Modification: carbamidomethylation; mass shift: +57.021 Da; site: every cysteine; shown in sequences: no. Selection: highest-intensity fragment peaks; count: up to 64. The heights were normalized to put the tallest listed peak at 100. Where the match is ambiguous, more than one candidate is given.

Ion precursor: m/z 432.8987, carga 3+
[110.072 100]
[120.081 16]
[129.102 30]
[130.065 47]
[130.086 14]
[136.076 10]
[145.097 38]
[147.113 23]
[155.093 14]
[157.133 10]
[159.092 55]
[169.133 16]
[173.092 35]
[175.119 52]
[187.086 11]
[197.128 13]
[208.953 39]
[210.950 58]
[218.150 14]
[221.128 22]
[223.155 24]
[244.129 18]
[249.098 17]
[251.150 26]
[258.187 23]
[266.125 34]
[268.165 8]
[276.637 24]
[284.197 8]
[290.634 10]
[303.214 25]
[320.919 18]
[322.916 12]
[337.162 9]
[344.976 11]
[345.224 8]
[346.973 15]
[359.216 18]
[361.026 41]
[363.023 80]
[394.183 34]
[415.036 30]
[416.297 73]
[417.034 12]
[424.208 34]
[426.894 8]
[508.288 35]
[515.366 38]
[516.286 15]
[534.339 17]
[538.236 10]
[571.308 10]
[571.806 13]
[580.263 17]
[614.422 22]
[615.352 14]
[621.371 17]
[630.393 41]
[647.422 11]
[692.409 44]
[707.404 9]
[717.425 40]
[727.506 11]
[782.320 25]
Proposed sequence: HQAGWSDVLKR - high, 99%
PTMs: none
Theoretical neutral mass: 1295.6735 Da
Mass error: +0.6 ppm
Share of listed intensity explained: 40%
Cleavages seen: 9 of 10
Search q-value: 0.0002
Protein match: Saccharopine dehydrogenase [NAD(+), L-lysine-forming] (A0A0F7SHI1)
Position in protein: 103-113
Order not shown by the fragments: H1-Q2
Ions assigned:
[110.072 100] imm H
[120.081 16] ?
[129.102 30] ?
[130.065 47] ?
[130.086 14] ?
[136.076 10] ?
[145.097 38] ?
[147.113 23] ?
[155.093 14] ?
[157.133 10] ?
[159.092 55] imm W
[169.133 16] ?
[173.092 35] ?
[175.119 52] y1
[187.086 11] ?
[197.128 13] ?
[208.953 39] ?
[210.950 58] ?
[218.150 14] ?
[221.128 22] ?
[223.155 24] ?
[244.129 18] ?
[249.098 17] b2-NH3
[251.150 26] ?
[258.187 23] y4++
[266.125 34] b2
[268.165 8] ?
[276.637 24] ?
[284.197 8] ?
[290.634 10] b5++
[303.214 25] y2
[320.919 18] ?
[322.916 12] ?
[337.162 9] b3
[344.976 11] ?
[345.224 8] ?
[346.973 15] ?
[359.216 18] y6++
[361.026 41] ?
[363.023 80] ?
[394.183 34] b4
[415.036 30] ?
[416.297 73] y3
[417.034 12] ?
[424.208 34] ?
[426.894 8] prec-H2O+++
[508.288 35] ?
[515.366 38] y4
[516.286 15] y9++
[534.339 17] ?
[538.236 10] ?
[571.308 10] y10-H2O++
[571.806 13] y10-NH3++
[580.263 17] b5
[614.422 22] ?
[615.352 14] ?
[621.371 17] ?
[630.393 41] y5
[647.422 11] ?
[692.409 44] ?
[707.404 9] ?
[717.425 40] y6
[727.506 11] ?
[782.320 25] b7

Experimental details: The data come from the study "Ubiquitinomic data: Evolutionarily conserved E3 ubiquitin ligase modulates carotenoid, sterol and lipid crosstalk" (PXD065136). Biological source: Phaffia rhodozyma. Recorded for this sample: strain: CBS 6938; genotype: wild type; material: cells; time: 12 h culture; extract: K-ε-GG ubiquitin remnant peptide enrichment. Protein cleavage by trypsin. Instrument: Q Exactive HF-X, HCD.